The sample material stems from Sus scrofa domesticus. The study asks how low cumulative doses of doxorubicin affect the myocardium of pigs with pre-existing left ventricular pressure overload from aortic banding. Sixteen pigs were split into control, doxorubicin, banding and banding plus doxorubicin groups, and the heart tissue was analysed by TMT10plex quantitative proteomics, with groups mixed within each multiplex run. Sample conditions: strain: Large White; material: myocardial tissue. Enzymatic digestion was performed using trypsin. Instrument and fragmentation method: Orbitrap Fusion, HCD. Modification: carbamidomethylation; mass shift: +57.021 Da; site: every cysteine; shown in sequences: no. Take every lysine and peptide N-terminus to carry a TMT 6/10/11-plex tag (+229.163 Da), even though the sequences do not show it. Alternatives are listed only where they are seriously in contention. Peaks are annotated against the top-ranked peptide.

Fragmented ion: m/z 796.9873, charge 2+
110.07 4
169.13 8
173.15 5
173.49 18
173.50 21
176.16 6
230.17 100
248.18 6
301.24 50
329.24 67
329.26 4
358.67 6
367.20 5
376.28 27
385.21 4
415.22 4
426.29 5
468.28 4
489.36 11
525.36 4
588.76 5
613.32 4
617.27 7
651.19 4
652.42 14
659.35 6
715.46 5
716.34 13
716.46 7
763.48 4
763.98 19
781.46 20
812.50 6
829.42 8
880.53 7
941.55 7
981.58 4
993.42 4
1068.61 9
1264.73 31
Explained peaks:
376.28: y1+
489.36: y2+
652.42: y3+
781.46: y4+
880.53: y5+
981.58: y6+
1068.61: y7+
1264.73: y9+
329.24: b1+
426.29: b2+
525.36: b3+
812.50: b6+
941.55: b7+
301.24: a1+
385.21: internal PVST
613.32: internal PVSTVE
230.17: tag ion
Match: VPVSTVEYLK, probability 99%
PTMs: only the fixed ones
Backbone bonds with an ion: 9 of 9
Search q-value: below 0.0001
Measured neutral mass: 1591.960 Da